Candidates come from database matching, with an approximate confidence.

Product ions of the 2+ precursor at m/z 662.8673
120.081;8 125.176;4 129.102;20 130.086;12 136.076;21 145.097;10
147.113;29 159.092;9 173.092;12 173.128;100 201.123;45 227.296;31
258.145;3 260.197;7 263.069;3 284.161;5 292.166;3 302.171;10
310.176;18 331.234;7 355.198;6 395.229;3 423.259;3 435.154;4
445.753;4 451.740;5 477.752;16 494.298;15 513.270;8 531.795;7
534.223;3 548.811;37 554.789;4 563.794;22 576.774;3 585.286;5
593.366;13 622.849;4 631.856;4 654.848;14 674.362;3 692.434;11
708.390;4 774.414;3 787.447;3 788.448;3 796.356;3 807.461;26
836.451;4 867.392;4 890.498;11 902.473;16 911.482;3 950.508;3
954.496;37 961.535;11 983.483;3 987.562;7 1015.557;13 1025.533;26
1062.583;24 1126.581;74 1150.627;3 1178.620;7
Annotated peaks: 120.081 Imm-F, 129.102 y1-H2O, 130.086 y1-NH3, 136.076 Imm-Y, 147.113 y1, 201.123 a2, 292.166 y2-H2O, 310.176 y2, 423.259 y3, 451.740 b7^2, 548.811 y8^2, 774.414 b6, 902.473 b7, 987.562 a8, 1015.557 b8, 1150.627 a9, 1178.620 b9
Proposed peptide: LDFREIQIYK - 98%
Chemical formula: C62H97N15O17
Error: +1.0 ppm
Bonds covered: 5 of 9
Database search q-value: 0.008
Precursor neutral mass: 1323.720 Da
Probably mixed in: TVTAM[+15.9949]DVVYALK (2+), giving 260.197 y2, 302.171 b3, 331.234 y3, 494.298 y4, 593.366 y5, 692.434 y6, 807.461 y7, 954.496 y8, 1025.533 y9, 1126.581 y10

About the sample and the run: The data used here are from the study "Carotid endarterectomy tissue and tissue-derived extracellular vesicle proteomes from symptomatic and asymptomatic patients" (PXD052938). Sample origin: Homo sapiens. Protease used: trypsin. The measurements used Orbitrap Exploris 480 as the mass spectrometer and HCD for fragmentation.